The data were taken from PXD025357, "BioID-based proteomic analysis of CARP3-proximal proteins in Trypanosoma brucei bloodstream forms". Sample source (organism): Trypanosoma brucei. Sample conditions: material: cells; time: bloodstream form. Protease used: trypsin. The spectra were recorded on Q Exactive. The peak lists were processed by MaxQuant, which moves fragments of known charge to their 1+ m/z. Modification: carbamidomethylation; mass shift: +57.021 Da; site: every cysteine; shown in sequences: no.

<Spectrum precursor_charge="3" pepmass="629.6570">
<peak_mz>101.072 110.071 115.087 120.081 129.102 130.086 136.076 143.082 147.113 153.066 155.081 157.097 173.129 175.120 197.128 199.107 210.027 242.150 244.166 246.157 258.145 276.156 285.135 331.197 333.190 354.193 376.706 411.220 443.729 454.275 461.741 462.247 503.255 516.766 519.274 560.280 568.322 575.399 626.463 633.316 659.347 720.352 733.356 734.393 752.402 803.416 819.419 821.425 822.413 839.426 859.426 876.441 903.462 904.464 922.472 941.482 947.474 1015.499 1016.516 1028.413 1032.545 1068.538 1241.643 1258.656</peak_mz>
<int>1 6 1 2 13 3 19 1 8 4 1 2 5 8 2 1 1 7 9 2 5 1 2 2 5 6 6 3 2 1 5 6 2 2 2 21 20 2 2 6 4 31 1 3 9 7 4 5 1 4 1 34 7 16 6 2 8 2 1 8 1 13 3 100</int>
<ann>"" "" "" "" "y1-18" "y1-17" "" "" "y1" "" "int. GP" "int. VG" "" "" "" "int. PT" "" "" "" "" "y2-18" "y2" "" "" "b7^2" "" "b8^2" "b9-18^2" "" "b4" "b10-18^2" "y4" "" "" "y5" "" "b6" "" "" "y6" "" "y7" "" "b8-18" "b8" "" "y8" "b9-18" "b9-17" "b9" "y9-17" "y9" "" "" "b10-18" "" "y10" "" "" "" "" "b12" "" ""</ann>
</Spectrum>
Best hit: RPTVGGPSSTAGVSNGSVEK
Match confidence: firm
Not ruled out: n/a
Elemental formula: C77H131N25O30
Explained intensity: 44%
Backbone bonds with an ion: 14 of 19
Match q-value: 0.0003
From protein: Fatty acid elongase 1 (ELO1, Q57UP8)
Observed mass: 1885.949 Da